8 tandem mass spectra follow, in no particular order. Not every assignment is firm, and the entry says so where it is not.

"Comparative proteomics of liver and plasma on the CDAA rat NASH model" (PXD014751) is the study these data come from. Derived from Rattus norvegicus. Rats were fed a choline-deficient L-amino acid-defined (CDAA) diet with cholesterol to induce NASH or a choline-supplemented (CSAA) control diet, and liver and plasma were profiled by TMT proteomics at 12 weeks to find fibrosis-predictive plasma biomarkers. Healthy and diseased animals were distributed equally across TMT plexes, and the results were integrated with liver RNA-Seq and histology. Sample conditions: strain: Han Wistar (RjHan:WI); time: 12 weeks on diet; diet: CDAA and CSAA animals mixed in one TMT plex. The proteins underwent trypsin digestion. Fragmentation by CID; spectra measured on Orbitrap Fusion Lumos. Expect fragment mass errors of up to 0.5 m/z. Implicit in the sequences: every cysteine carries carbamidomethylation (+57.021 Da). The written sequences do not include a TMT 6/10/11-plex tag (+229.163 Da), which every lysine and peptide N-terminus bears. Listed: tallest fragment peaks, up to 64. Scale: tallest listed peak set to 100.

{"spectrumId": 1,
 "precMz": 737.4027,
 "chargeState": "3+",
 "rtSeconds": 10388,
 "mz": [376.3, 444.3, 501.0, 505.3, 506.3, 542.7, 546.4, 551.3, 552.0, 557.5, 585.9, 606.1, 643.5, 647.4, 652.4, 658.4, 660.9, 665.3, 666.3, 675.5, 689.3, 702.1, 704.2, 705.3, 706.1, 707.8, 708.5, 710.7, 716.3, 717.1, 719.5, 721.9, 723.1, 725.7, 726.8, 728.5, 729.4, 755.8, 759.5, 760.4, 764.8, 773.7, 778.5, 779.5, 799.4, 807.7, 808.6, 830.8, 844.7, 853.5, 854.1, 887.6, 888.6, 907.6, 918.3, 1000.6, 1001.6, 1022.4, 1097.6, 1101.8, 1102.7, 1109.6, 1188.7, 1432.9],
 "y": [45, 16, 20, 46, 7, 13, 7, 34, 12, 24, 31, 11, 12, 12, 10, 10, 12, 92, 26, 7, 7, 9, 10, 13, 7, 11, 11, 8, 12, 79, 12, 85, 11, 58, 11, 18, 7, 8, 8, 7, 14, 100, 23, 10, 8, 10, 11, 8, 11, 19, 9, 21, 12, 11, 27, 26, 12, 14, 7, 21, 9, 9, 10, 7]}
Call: TILTTQLTSDELCEK
Confidence: very high
Modifications: only the fixed ones
Precursor error: -2.5 ppm
Explained intensity: 67%
Peak annotations: 376.3 y1; 444.3 b2; 501.0 b7++; 505.3 y2; 506.3 y2 iso1; 546.4 y7-H2O++; 551.3 b8++; 557.5 b3; 585.9 b9-H2O++; 606.1 y8++; 643.5 b10-H2O++; 647.4 y3-H2O; 652.4 b10++; 658.4 b4; 665.3 y3; 666.3 y3 iso1; 717.1 b11++; 759.5 b5; 773.7 b12++; 778.5 y4; 779.5 y4 iso1; 844.7 b13-H2O++; 853.5 b13++; 887.6 b6; 888.6 b6 iso1; 907.6 y5; 918.3 b14++; 1000.6 b7; 1001.6 b7 iso1; 1022.4 y6; 1101.8 b8; 1102.7 b8 iso1; 1109.6 y7; 1188.7 b9; 1432.9 b11

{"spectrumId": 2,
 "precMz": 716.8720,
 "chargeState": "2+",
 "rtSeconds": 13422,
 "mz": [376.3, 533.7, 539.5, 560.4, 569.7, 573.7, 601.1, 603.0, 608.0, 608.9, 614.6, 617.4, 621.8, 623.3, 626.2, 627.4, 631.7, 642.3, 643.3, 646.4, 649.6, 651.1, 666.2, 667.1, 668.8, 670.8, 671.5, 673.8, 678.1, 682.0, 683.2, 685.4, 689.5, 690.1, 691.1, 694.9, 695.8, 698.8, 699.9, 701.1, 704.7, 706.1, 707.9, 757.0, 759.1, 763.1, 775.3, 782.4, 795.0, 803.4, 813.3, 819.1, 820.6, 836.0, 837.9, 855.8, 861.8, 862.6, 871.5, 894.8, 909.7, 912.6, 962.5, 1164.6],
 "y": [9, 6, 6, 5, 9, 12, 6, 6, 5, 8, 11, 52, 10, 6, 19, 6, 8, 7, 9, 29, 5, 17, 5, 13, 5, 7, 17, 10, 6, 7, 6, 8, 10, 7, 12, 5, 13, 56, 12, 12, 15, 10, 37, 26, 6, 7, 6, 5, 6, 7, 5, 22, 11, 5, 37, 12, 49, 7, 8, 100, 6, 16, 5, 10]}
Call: LLLEYTDSSY
Confidence: low
Peak annotations: 569.7 b3; 670.8 a4; 698.8 b4; 699.9 b4 iso1; 707.9 prec-H2O++; 861.8 b5; 862.6 b5 iso1; 1164.6 b8

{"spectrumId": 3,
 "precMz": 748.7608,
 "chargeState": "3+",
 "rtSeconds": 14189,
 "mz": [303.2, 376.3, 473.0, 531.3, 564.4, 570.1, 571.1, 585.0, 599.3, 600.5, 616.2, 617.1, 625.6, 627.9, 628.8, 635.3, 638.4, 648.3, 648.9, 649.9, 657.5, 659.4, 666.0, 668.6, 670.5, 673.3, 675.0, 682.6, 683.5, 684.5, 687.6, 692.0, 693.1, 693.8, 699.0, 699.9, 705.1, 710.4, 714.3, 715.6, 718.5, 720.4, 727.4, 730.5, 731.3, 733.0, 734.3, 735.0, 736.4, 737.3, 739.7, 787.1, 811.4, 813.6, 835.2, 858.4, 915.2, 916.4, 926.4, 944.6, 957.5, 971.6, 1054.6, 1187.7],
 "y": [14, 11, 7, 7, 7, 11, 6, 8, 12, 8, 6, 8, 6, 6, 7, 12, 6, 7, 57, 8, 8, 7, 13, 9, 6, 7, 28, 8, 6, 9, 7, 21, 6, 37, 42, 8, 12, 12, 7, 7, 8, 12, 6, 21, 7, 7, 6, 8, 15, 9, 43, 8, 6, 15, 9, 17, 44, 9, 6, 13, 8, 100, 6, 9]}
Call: LIEEVMIGEDKLIHF
Confidence: very high
Modifications: only the fixed ones
Precursor error: -1.6 ppm
Explained intensity: 30%
Peak annotations: 303.2 y2; 693.8 b14+++; 714.3 b4; 813.6 b5; 858.4 b11++; 915.2 b12++; 944.6 b6; 971.6 b13++; 1187.7 y8

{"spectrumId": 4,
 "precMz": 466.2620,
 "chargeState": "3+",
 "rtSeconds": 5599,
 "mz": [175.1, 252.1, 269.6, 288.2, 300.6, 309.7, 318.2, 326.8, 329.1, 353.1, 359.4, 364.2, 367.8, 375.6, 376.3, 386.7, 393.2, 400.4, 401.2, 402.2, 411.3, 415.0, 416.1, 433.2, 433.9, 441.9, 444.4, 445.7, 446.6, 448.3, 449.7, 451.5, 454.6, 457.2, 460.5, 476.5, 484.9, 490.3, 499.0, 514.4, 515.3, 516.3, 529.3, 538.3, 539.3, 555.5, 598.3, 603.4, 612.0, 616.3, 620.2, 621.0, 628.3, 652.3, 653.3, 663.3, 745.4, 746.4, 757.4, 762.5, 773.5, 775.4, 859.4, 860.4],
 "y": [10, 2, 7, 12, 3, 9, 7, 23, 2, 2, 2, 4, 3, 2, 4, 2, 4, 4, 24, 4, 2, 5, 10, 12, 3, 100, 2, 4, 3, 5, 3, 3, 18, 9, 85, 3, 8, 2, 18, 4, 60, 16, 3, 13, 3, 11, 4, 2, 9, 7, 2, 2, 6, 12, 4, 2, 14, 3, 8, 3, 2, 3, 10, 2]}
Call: VADTENHLIR
Confidence: very high
Modifications: only the fixed ones
Precursor error: -2.2 ppm
Explained intensity: 72%
Peak annotations: 175.1 y1; 269.6 y4++; 288.2 y2; 326.8 y5++; 401.2 y3; 402.2 y3 iso1; 441.9 y7++; 460.5 prec-H2O+++; 499.0 b7++; 515.3 b3; 516.3 b3 iso1; 538.3 y4; 539.3 y4 iso1; 555.5 b8++; 598.3 b4-H2O; 612.0 b9++; 616.3 b4; 652.3 y5; 653.3 y5 iso1; 745.4 b5; 746.4 b5 iso1; 859.4 b6; 860.4 b6 iso1

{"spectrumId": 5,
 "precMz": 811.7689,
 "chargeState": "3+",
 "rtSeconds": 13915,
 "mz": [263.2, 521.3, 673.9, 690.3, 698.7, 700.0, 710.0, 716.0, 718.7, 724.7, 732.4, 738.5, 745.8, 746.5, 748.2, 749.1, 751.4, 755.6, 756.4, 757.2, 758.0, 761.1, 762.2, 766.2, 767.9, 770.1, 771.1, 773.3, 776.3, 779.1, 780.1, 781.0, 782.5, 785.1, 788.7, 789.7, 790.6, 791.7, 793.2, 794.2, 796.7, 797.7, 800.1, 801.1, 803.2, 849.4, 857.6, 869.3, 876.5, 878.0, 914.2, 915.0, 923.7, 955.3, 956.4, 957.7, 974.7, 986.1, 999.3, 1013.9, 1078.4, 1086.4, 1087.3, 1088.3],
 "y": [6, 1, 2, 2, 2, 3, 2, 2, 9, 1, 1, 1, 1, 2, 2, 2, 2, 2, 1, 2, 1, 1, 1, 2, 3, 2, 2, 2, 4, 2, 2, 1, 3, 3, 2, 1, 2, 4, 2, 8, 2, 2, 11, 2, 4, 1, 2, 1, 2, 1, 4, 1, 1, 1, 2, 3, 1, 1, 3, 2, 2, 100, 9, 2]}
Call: GWGVSVVVGVAASGEEISTRPF
Confidence: very low
Peak annotations: 263.2 y2; 700.0 b13++; 751.4 y15-H2O++; 914.2 b17++; 957.7 b18++; 999.3 b19-H2O++; 1086.4 b20++

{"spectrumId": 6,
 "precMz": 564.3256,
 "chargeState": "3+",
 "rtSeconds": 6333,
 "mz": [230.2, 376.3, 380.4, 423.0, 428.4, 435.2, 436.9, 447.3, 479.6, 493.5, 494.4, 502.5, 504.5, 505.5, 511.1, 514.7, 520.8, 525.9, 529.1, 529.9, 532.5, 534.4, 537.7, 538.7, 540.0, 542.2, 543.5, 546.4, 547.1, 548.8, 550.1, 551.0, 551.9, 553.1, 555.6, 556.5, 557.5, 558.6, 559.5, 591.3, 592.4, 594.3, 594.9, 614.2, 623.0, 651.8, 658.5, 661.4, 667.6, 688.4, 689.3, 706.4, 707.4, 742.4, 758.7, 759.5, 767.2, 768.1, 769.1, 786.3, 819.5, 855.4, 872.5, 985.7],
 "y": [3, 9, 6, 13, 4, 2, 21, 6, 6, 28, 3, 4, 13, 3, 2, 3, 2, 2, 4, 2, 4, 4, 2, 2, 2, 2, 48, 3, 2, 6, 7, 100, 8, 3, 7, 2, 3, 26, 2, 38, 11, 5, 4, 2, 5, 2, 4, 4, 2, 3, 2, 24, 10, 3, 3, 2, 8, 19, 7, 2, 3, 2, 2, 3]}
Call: RVCNLIDSGAK
Confidence: very high
Modifications: only the fixed ones
Precursor error: -3.1 ppm
Explained intensity: 57%
Peak annotations: 376.3 y1; 436.9 b5++; 447.3 y2; 493.5 b6++; 504.5 y3; 505.5 y3 iso1; 551.0 b7++; 558.6 prec-H2O+++; 591.3 y4; 592.4 y4 iso1; 658.5 b10++; 688.4 y5-H2O; 706.4 y5; 707.4 y5 iso1; 742.4 b4-NH3; 819.5 y6; 872.5 b5; 985.7 b6

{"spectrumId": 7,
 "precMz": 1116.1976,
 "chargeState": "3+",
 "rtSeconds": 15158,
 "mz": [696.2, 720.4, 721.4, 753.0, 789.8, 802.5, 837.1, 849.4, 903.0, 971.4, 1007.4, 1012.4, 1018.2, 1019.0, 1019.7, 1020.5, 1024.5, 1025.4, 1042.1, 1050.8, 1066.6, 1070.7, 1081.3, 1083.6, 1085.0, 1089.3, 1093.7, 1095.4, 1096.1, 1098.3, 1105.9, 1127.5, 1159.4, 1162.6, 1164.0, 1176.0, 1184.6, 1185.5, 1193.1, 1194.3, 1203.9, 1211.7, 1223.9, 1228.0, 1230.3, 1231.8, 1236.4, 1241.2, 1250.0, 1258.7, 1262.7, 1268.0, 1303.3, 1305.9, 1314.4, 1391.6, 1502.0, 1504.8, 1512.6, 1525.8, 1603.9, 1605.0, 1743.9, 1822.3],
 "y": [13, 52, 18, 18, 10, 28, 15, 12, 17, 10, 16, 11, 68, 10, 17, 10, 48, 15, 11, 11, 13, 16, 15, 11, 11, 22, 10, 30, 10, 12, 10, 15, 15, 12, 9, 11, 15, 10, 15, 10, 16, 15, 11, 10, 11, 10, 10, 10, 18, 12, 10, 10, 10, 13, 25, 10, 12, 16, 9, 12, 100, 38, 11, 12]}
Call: ESPLSLYNEELVSMNVQGDYEPIDATGF
Confidence: high
Modifications: only the fixed ones
Precursor error: -2.7 ppm
Explained intensity: 41%
Peak annotations: 720.4 y7; 721.4 y7 iso1; 849.4 y8; 1012.4 y9; 1018.2 b16++; 1019.7 b7; 1020.5 b7 iso1; 1127.5 y10; 1184.6 y11; 1185.5 y11 iso1; 1262.7 b9; 1314.4 b21++; 1391.6 b10; 1504.8 b11; 1525.8 y14; 1603.9 b12; 1605.0 b12 iso1; 1743.9 y16

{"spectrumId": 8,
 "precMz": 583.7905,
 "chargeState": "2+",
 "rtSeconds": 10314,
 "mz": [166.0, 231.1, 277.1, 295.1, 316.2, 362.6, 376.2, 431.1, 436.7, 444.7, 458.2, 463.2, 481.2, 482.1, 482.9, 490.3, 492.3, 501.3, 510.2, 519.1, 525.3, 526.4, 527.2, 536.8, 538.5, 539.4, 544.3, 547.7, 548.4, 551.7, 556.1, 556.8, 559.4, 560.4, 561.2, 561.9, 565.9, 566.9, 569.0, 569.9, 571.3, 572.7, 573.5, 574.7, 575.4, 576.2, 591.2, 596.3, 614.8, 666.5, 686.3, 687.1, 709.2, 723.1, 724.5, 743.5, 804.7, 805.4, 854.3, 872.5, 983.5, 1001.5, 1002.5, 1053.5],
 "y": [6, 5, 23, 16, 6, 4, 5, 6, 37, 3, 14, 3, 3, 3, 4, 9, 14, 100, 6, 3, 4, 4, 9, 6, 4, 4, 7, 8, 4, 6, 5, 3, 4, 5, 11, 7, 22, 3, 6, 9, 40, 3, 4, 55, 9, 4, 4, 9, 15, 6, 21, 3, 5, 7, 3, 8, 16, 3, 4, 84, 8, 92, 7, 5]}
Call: EVLDGEEF
Confidence: very high
Modifications: only the fixed ones
Precursor error: -3.5 ppm
Explained intensity: 48%
Peak annotations: 166.0 y1; 277.1 y2-H2O; 295.1 y2; 458.2 b2; 463.2 y4-H2O; 481.2 y4; 571.3 b3; 574.7 prec-H2O++; 596.3 y5; 686.3 b4; 743.5 b5; 872.5 b6; 983.5 b7-H2O; 1001.5 b7; 1002.5 b7 iso1